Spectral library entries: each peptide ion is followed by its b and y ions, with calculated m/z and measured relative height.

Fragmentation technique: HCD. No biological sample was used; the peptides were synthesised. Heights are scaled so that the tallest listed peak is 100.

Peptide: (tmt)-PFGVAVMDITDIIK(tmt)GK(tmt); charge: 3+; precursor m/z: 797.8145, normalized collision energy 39
376.276 43 y1
395.781 27 y3²⁺
433.297 66 y2
452.323 22 y4²⁺
474.291 26 b2
508.865 100 y5²⁺
531.313 39 b3
566.379 14 y6²⁺
616.903 13 y7²⁺
630.381 52 b4
673.445 53 y8²⁺
701.418 67 b5
730.958 8 y9²⁺
790.555 41 y3
796.478 16 y10²⁺
800.487 49 b6
846.013 7 y11²⁺
881.531 9 y12²⁺
903.639 26 y4
931.527 16 b7
959.576 11 y14²⁺
980.073 14 b14²⁺
1016.723 8 y5
1033.110 5 y15²⁺
1046.554 46 b8
1131.750 12 y6
1159.638 8 b9
1232.798 12 y7
1345.882 4 y8
1375.713 14 b11
1460.909 5 y9
1591.949 4 y10

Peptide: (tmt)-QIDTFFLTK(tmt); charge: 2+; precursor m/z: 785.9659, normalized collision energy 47
358.229 100 b1
376.276 43 y1
471.313 19 b2
477.323 32 y2
586.340 70 b3
590.407 14 y3
687.387 30 b4
737.476 9 y4
834.456 19 b5
981.524 5 b6
985.592 3 y6

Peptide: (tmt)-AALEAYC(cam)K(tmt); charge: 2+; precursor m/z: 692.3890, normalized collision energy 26
301.207 61 b1
372.244 49 b2
376.276 16 y1
485.328 53 b3
536.306 36 y2
614.371 70 b4
685.408 55 b5
699.370 58 y3
770.407 100 y4
848.472 28 b6
899.449 52 y5
1008.502 11 b7
1012.534 51 y6
1083.571 63 y7

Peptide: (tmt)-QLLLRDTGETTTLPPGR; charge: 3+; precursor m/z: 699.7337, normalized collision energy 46
175.119 63 y1
213.627 7 y4²⁺
232.140 8 y2
329.193 30 y3
358.229 71 b1
426.246 100 y4
471.313 62 b2
484.808 15 b6²⁺
539.330 15 y5
563.843 8 b8²⁺
584.397 54 b3
628.364 19 b9²⁺
640.378 10 y6
678.888 8 b10²⁺
697.481 28 b4
741.425 9 y7
842.473 13 y8
1028.537 5 y10
1129.585 8 y11
1244.612 5 y12

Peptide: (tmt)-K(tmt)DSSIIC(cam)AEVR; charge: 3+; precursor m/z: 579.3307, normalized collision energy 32
175.119 20 y1
274.187 73 y2
294.218 5 b1²⁺
351.731 61 b2²⁺
395.247 8 b3²⁺
403.230 1 y3
438.763 12 b4²⁺
474.267 3 y4
495.305 22 b5²⁺
551.847 26 b6²⁺
631.863 22 b7²⁺
634.298 9 y5
667.381 26 b8²⁺
702.455 1 b2
731.902 100 b9²⁺
747.382 9 y6
781.437 11 b10²⁺
860.466 5 y7
876.519 2 b4
947.498 6 y8
989.603 4 b5
1034.530 26 y9
1102.687 4 b6
1149.557 4 y10

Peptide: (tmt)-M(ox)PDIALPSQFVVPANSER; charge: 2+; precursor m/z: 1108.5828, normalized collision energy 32
175.119 27 y1
304.162 2 y2
377.206 100 b1
391.194 6 y3
505.237 4 y4
576.274 4 y5
589.285 39 b3
673.326 82 y6
702.369 14 b4
772.395 20 y7
773.406 33 b5
871.463 8 y8
886.491 45 b6
920.484 4 y17²⁺
1018.532 10 y9
1146.590 4 y10
1233.622 4 y11
1330.675 71 y12
1443.759 12 y13
1444.771 12 b11
1514.796 10 y14
1543.839 4 b12
1627.880 12 y15
1839.960 8 y17

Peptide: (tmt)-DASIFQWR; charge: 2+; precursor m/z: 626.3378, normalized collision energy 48
175.119 70 y1
345.197 41 b1
361.198 13 y2
416.234 29 b2
489.257 5 y3
503.266 100 b3
616.350 47 b4
636.325 6 y4
749.409 2 y5
763.419 12 b5
836.441 3 y6
891.477 4 b6
907.478 13 y7

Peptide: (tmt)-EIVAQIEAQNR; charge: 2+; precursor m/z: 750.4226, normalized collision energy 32
175.119 28 y1
289.162 6 y2
359.213 88 b1
417.220 6 y3
472.297 76 b2
488.258 69 y4
571.365 73 b3
617.300 17 y5
642.402 47 b4
730.384 24 y6
770.461 100 b5
858.443 30 y7
883.545 45 b6
929.480 87 y8
1012.588 63 b7
1028.548 82 y9
1083.625 26 b8
1141.632 75 y10
1211.683 14 b9
1325.726 16 b10

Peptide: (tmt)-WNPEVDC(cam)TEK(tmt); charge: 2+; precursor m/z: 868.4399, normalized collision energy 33
376.276 55 y1
416.250 66 b1
505.318 17 y2
530.292 100 b2
603.797 5 y8²⁺
606.366 14 y3
756.388 27 b4
766.397 62 y4
855.456 21 b5
881.424 36 y5
970.483 44 b6
980.492 23 y6
1109.535 7 y7
1206.587 87 y8
1320.630 28 y9
1360.604 10 b9

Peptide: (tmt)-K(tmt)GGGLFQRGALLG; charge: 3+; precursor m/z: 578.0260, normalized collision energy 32
189.123 73 y2
294.218 47 b1²⁺
302.207 7 y3
322.728 20 b2²⁺
351.239 17 b3²⁺
379.750 43 b4²⁺
436.292 70 b5²⁺
509.826 60 b6²⁺
573.855 80 b7²⁺
680.417 13 b9²⁺
714.426 17 y7
715.935 33 b10²⁺
772.477 100 b11²⁺
861.494 30 y8
974.578 10 y9
1088.621 10 y11
1145.643 33 y12

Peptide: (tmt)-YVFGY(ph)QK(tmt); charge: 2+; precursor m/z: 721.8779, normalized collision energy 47
376.276 69 y1
393.234 100 b1
492.302 37 b2
504.334 15 y2
639.370 12 b3
696.392 16 b4
804.385 4 y4
939.422 3 b5